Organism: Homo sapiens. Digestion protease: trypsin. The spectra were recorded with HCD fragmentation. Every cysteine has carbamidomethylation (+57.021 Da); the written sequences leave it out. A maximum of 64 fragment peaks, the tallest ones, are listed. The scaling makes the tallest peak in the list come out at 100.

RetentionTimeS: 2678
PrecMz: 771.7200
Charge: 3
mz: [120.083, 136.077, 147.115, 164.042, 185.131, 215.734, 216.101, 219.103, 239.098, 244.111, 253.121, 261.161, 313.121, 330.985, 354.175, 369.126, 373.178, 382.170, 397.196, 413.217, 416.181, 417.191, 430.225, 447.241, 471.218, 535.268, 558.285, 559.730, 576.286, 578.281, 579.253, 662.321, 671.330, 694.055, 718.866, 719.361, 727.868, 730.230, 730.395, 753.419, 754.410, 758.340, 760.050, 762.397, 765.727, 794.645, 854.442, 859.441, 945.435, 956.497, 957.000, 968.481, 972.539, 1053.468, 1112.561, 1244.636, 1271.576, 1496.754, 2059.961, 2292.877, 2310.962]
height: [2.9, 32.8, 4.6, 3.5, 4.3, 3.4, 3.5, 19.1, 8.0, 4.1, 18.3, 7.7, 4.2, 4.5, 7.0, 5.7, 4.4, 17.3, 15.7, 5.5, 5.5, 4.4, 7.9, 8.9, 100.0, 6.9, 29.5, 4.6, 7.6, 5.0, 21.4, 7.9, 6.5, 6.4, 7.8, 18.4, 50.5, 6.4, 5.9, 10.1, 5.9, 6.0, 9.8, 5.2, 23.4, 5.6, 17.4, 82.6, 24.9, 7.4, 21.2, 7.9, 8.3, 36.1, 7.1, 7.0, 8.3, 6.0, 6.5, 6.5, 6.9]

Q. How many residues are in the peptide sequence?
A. The peptide is 21 residues long.

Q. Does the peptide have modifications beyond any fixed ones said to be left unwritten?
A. No.

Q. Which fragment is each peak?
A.
m/z 147.115: y1 +K
m/z 261.161: y2 +N
m/z 447.241: y3 +W
m/z 576.286: y4 +E
m/z 859.441: y7 +PSV
m/z 430.225: y7^2
m/z 1244.636: y11
m/z 558.285: b5
m/z 854.442: b8 +PAQ
m/z 968.481: b9 +N
m/z 535.268: b10^2 +T
m/z 671.330: b13^2 +GTN
m/z 727.868: b14^2 +L
m/z 662.321: b13-18^2
m/z 718.866: b14-18^2
m/z 719.361: b14-17^2
m/z 765.727: prec-18^3

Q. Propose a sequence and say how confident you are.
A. RGWGTPAQNTGTNLPSVEWNK (prob. 99%)

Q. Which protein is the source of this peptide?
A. Trinucleotide repeat-containing gene 6A protein (TNRC6A, Q8NDV7), residues 599 to 619.